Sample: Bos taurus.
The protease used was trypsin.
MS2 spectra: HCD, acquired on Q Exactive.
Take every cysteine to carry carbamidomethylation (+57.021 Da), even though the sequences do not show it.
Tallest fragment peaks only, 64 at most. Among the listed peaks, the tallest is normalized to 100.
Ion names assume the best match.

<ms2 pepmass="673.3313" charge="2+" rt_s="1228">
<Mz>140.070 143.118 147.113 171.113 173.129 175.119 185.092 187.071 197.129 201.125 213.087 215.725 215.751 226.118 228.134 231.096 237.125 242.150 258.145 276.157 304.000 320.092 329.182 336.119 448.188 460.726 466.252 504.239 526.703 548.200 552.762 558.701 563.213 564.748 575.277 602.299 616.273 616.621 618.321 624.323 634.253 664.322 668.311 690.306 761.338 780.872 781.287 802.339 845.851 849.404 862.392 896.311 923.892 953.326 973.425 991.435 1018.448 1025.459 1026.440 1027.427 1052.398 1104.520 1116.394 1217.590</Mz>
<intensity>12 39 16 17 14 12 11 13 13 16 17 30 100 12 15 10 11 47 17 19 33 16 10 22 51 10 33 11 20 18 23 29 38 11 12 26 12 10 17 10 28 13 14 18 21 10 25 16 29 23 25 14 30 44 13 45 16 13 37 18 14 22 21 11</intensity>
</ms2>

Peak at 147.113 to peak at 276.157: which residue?
That is a gap of 129.044, so it matches glutamate (E) (residue mass 129.043).

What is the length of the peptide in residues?
It has 12 residues.

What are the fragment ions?
y1: 147.11
b3: 242.15
y2-H2O: 258.15
y2: 276.16
y9 2+: 552.76
y10 2+: 602.30
y5: 618.32
p-H2O 2+: 664.32
y7: 862.39
y8-H2O: 973.43
y8: 991.44
y9: 1104.52

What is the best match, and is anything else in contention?
AAVIEEN(deam)GREEK - probable